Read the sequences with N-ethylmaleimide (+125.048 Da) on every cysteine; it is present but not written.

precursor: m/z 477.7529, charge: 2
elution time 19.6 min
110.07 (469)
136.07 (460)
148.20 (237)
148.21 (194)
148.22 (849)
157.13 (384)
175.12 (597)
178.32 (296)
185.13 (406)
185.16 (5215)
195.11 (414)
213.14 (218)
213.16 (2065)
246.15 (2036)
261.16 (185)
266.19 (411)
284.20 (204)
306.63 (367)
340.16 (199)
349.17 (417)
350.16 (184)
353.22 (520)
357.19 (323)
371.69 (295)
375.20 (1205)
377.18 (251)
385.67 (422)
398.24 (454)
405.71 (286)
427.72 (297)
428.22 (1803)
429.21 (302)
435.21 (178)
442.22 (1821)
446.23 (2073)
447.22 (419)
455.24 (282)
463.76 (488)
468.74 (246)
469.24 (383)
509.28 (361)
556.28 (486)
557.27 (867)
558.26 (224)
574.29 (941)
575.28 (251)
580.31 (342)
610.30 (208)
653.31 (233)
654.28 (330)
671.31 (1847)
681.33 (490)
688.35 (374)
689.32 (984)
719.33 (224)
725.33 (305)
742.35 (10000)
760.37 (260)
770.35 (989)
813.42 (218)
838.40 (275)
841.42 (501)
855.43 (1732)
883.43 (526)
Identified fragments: 175.12 = y1 +R | 246.15 = y2 +A | 375.20 = y3 +E | 446.23 = y4 +A | 574.29 = y5 +Q | 671.31 = y6 +D[-18.0106] | 742.35 = y7 +A | 855.43 = y8 +L | 428.22 = y8++ | 213.16 = b2 +VL | 284.20 = b3 +A | 509.28 = b5 +D[-18.0106]Q | 580.31 = b6 +A | 357.19 = y3-H2O | 429.21 = y4-NH3 | 556.28 = y5-H2O | 557.27 = y5-NH3 | 654.28 = y6-NH3 | 725.33 = y7-NH3 | 838.40 = y8-NH3 | 266.19 = b3-H2O | 185.16 = a2 | 468.74 = prec-H2O++ | 469.24 = prec-NH3++ | 157.13 = int. LA-CO | 185.13 = int. LA
Rank 1: VLAD[-18.0106]QAEAR, probability 0.90
Modified residues: dehydration on D4
Formula: C40H67N13O14
Calculated monoisotopic mass: 953.4930 Da
Precursor error: -1.9 ppm
Matched intensity: 69%
Bond coverage: 8 of 8

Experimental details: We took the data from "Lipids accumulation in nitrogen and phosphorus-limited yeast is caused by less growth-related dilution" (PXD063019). Species in the dataset: Yarrowia lipolytica and Rhodotorula toruloides. Sample details: strain: IFO0880; material: cells; method: label-free data-dependent acquisition, Orbitrap Fusion Lumos. Protease for the digest: trypsin. Precursor fragmentation: HCD.